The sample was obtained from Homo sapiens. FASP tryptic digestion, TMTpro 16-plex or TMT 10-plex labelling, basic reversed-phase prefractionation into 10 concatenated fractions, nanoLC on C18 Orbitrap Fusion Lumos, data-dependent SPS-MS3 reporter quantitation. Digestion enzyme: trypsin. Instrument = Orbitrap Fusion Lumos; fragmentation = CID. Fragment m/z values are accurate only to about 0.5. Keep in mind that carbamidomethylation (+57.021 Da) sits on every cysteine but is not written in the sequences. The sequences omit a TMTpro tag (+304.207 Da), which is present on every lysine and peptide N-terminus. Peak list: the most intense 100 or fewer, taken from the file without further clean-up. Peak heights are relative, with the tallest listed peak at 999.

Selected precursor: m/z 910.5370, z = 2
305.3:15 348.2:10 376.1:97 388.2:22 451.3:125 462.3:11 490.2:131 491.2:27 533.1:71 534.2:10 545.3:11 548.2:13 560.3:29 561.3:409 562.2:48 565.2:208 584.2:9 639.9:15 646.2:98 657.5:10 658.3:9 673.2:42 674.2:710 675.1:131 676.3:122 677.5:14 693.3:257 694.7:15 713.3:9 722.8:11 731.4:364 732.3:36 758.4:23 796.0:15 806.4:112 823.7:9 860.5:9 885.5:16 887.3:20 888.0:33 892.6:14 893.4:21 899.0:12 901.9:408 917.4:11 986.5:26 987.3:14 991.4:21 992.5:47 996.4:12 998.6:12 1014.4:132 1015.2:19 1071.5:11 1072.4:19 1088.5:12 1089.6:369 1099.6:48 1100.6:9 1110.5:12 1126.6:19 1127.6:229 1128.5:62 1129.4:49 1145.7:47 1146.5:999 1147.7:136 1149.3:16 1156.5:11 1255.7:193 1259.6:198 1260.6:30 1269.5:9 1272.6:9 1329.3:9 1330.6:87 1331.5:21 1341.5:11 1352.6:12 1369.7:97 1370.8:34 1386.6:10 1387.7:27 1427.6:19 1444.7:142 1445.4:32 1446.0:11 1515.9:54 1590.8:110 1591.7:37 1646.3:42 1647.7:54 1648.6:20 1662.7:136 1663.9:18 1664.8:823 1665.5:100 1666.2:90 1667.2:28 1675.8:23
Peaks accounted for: [(451.3, "y1"), (565.2, "y2"), (693.3, "y3"), (806.4, "y4"), (992.5, "y5"), (1089.6, "y6"), (1146.5, "y7"), (1259.6, "y8"), (1330.6, "y9"), (1444.7, "y10"), (376.1, "b1"), (490.2, "b2"), (561.3, "b3"), (674.2, "b4"), (731.4, "b5"), (1014.4, "b7"), (1127.6, "b8"), (1255.7, "b9"), (1369.7, "b10"), (533.1, "a3"), (646.2, "a4"), (986.5, "a7"), (1099.6, "a8"), (901.9, "prec-H2O^2+"), (491.2, "b2 isotope"), (562.2, "b3 isotope"), (675.1, "b4 isotope"), (732.3, "b5 isotope"), (1128.5, "b8 isotope"), (1260.6, "y8 isotope"), (1331.5, "y9 isotope"), (1370.8, "b10 isotope")]
ID: ANAIGPWIQNK [99%]
Molecular formula: C71[13C]14H136N18[15N]4O21 | Error: -0.4 ppm | Intensity explained: 69% | From protein: Alpha-actinin-2 (ACTN2, P35609) | Organism: Homo sapiens | Observed mass: 1819.059 Da | Specificity: one end was not made by the enzyme | Order not fixed by the main ion series: none